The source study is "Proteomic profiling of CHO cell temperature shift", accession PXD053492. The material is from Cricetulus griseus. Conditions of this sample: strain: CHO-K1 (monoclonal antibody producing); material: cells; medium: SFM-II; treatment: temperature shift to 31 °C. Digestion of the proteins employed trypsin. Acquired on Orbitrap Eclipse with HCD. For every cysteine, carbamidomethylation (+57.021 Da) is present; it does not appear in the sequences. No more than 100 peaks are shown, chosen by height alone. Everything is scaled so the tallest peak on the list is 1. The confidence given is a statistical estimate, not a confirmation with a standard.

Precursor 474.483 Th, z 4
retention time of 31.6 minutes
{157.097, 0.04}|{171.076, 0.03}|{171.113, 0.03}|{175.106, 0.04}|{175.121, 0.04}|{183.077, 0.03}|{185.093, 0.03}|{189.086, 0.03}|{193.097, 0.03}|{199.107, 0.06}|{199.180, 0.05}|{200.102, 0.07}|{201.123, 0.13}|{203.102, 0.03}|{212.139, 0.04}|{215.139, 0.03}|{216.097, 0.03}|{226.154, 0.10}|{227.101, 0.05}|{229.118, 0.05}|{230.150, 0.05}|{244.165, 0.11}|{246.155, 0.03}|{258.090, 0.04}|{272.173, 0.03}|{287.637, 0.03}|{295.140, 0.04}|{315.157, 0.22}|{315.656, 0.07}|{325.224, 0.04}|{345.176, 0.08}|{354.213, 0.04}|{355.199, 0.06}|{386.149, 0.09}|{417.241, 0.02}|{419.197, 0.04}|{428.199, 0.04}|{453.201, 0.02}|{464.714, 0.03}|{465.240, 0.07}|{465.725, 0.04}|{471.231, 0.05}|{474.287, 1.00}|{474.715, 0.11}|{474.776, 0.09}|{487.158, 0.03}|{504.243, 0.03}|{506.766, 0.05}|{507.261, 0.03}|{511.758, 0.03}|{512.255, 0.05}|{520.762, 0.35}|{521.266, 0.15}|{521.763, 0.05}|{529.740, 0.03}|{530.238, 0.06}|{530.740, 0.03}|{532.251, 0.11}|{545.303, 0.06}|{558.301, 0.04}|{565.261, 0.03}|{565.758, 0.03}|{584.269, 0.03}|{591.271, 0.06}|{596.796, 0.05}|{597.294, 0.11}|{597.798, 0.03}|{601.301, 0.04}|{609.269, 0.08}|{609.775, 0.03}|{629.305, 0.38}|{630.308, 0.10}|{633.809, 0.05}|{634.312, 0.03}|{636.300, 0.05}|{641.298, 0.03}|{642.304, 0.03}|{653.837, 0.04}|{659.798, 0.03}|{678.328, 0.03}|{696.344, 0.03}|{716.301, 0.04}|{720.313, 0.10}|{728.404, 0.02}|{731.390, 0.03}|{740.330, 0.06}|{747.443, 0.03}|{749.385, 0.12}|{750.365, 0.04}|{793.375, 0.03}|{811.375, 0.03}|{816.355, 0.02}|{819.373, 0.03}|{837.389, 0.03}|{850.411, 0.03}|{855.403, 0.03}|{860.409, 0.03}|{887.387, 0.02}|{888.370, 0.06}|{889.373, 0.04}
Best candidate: TKDPCNPKVPEPCQPK (99%)
Modifications: only the fixed ones | Elemental formula: C80H131N23O26S2 | Share of listed intensity explained: 38% | Backbone bonds with an ion: 8 of 15 | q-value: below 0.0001
Labelled peaks: 244.165 = y2; 532.251 = y4; 629.305 = y5; 315.157 = y5²⁺; 855.403 = y7; 428.199 = y7²⁺; 230.150 = b2; 345.176 = b3; 716.301 = b6; 471.231 = b8²⁺; 520.762 = b9²⁺; 633.809 = b11²⁺; 226.154 = y2-H2O; 354.213 = y3-H2O; 355.199 = y3-NH3; 740.330 = y6-H2O; 837.389 = y7-H2O; 419.197 = y7-H2O²⁺; 212.139 = b2-H2O; 511.758 = b9-H2O²⁺; 325.224 = internal-PKV; 386.149 = internal-PCQ; 487.158 = internal-DPCN; 696.344 = internal-PCNPKV; 315.656 = y5²⁺+i; 521.266 = b9²⁺+i; 521.763 = b9²⁺+2i; 630.308 = y5+i; 634.312 = b11²⁺+i